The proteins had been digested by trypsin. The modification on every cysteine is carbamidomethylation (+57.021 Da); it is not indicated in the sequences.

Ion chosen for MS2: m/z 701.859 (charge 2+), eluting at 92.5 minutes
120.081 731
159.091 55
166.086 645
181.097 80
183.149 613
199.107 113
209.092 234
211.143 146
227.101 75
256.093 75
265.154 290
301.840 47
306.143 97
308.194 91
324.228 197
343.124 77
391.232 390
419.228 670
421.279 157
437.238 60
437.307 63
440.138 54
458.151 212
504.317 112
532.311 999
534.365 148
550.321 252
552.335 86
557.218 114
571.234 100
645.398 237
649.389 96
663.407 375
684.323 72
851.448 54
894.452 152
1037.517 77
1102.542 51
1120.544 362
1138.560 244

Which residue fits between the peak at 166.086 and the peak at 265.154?
The step is 99.068; valine (V) has residue mass 99.068 and matches it.

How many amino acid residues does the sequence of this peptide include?
13 residues.

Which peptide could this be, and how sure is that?
EPPILIDSDGTVF, 99%

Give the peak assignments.
120.081 -> F immonium, 166.086 -> y1, 183.149 -> PI-CO internal, 199.107 -> a2, 209.092 -> b2-H2O, 211.143 -> PI internal, 227.101 -> b2, 265.154 -> y2, 306.143 -> b3-H2O, 308.194 -> PPI internal, 324.228 -> PIL internal, 419.228 -> b4-H2O, 421.279 -> PPIL internal, 437.238 -> b4, 532.311 -> b5-H2O, 534.365 -> PPILI internal, 550.321 -> b5, 552.335 -> PILID internal, 645.398 -> b6-H2O, 649.389 -> PPILID internal, 663.407 -> b6, 1037.517 -> b10, 1120.544 -> b11-H2O, 1138.560 -> b11

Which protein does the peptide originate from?
Uncharacterized protein (SMACR_03939, A0A8S9A350), residues 530 to 542.

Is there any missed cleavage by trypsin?
It has none.

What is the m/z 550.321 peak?
The peak at m/z 550.321 comes from b5, that is, the first 5 residues (EPPIL), charge 1+.